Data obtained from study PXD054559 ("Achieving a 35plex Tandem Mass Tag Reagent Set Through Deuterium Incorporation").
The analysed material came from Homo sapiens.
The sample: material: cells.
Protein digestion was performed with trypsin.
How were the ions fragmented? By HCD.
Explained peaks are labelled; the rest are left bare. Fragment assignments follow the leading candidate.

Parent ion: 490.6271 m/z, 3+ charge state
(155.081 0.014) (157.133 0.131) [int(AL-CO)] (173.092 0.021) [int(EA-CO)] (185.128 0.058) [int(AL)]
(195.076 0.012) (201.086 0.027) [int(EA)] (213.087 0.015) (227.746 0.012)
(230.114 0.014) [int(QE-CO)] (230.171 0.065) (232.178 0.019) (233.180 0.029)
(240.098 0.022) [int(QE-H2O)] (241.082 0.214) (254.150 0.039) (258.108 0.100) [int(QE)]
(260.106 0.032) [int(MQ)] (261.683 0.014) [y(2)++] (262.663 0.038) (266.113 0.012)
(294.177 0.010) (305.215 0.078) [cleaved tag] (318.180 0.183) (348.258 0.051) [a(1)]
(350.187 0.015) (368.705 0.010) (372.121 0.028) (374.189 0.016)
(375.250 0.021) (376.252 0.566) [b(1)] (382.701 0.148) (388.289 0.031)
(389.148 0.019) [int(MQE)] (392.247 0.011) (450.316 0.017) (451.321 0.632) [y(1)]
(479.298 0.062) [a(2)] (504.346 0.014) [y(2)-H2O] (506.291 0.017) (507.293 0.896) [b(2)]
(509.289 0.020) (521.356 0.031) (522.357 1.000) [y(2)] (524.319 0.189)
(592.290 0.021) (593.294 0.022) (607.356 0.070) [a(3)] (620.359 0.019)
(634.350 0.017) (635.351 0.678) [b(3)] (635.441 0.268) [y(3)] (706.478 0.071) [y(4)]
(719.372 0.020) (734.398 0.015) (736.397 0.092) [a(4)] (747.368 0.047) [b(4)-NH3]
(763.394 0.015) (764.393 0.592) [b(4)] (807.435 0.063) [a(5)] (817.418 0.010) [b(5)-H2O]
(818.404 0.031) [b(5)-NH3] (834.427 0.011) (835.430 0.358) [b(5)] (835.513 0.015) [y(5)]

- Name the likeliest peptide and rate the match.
  (tmtpro)-AMQEALAK(tmtpro)
Probability: 99%